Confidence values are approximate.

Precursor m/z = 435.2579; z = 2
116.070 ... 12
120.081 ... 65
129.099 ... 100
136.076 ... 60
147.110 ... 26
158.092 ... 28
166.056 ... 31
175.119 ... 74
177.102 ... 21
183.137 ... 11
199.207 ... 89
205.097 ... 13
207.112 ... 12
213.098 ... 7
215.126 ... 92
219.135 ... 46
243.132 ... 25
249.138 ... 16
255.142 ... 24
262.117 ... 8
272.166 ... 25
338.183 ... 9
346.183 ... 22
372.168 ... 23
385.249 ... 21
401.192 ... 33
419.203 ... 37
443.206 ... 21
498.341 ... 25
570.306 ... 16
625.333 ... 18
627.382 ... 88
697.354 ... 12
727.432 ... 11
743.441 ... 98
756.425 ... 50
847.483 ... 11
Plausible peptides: {"LEEILPR": "99%"}
Calculated monoisotopic mass: 868.5018 Da | Error: -0.7 ppm | Bonds covered: 6 of 6
Fragment ions:
* 175.119 = y1+
* 272.166 = y2+
* 385.249 = y3+
* 498.341 = y4+
* 627.382 = y5+
* 756.425 = y6+
* 243.132 = b2+
* 158.092 = y1-NH3+
* 255.142 = y2-NH3+

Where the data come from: Peptides were generated by digestion with trypsin.